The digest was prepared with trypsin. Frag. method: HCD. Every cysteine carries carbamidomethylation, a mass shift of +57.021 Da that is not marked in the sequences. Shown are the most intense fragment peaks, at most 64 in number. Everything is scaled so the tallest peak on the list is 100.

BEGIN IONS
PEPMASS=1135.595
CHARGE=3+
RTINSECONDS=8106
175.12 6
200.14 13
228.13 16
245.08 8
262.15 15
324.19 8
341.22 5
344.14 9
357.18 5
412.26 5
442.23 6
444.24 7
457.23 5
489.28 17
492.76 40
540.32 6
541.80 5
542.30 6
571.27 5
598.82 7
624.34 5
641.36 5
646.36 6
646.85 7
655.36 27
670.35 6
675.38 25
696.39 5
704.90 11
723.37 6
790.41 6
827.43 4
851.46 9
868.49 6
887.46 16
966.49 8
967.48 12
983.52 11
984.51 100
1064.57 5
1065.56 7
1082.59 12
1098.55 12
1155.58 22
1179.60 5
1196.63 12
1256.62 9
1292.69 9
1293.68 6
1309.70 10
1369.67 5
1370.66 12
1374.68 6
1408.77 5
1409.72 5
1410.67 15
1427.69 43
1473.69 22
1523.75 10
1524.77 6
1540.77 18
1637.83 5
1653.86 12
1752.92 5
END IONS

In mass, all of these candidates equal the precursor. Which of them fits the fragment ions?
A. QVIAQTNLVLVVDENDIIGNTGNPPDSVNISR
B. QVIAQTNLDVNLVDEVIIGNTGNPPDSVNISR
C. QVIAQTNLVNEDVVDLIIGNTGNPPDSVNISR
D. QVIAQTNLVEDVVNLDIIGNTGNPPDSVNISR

B, namely QVIAQTNLDVNLVDEVIIGNTGNPPDSVNISR. Count of matched b and y ions: 23 for A, 29 for B, 23 for C and 23 for D.

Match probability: 0.99
Peaks accounted for:
984.51 y9
1427.69 y14
492.76 y9++
675.38 y6
1155.58 y11
1540.77 y15
489.28 y4
887.46 y8
228.13 b2
1410.67 y14-NH3
262.15 y2
200.14 a2
1082.59 b10
1370.66 y13
1098.55 y10
1653.86 y16
1196.63 b11
967.48 y9-NH3
983.52 b9
1523.75 y15-NH3
1309.70 b12
344.14 internal VDE
1256.62 y12
851.46 b8-NH3
1292.69 b12-NH3
966.49 b9-NH3
245.08 internal DE
324.19 b3-NH3
1065.56 b10-NH3
444.24 y8++
442.23 internal NLDV
540.32 b5
175.12 y1
790.41 y7
868.49 b8
1752.92 y17
624.34 b6-NH3
412.26 b4
457.23 internal LVDE
1179.60 b11-NH3
341.22 b3
641.36 b6
1408.77 b13
1064.57 b10-H2O
827.43 y16++